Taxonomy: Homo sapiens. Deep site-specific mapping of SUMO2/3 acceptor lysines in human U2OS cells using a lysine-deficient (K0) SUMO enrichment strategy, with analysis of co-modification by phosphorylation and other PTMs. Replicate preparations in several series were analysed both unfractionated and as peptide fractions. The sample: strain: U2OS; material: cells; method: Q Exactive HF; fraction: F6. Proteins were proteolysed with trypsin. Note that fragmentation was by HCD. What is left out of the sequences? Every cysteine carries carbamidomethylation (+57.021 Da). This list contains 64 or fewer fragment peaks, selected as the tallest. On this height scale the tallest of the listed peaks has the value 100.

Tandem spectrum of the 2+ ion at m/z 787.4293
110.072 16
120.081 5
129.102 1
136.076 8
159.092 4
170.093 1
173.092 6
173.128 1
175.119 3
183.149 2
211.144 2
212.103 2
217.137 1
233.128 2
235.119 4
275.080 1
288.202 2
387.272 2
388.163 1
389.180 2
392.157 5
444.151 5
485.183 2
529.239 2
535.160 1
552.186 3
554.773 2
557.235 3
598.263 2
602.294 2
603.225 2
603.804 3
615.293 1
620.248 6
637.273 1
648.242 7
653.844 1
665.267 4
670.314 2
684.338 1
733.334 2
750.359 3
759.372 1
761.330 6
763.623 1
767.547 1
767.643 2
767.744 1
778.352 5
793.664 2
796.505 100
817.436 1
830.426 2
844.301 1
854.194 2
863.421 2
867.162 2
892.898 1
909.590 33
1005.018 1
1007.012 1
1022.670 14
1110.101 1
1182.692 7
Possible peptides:
  YGGNCLLPAQLVLR, probability 99%
Mods: only the fixed ones | Error: -0.4 ppm | Share of listed intensity explained: 67% | Bonds covered: 7 of 13 | Protein: Zinc finger protein 10 (ZNF10, P21506) | Location: 169-182 | Species: Homo sapiens | Measured neutral mass: 1572.844 Da
Labelled peaks:
136.076	imm Y
175.119	y(1)
183.149	internal-LP-CO
211.144	internal-LP
275.080	internal-NC
288.202	y(2)
387.272	y(3)
388.163	internal-NCL
392.157	b(4)
535.160	b(5)-NH3
552.186	b(5)
637.273	a(6)
648.242	b(6)-NH3
665.267	b(6)
750.359	a(7)
761.330	b(7)-NH3
778.352	b(7)
796.505	y(7)
909.590	y(8)
1022.670	y(9)
1182.692	y(10)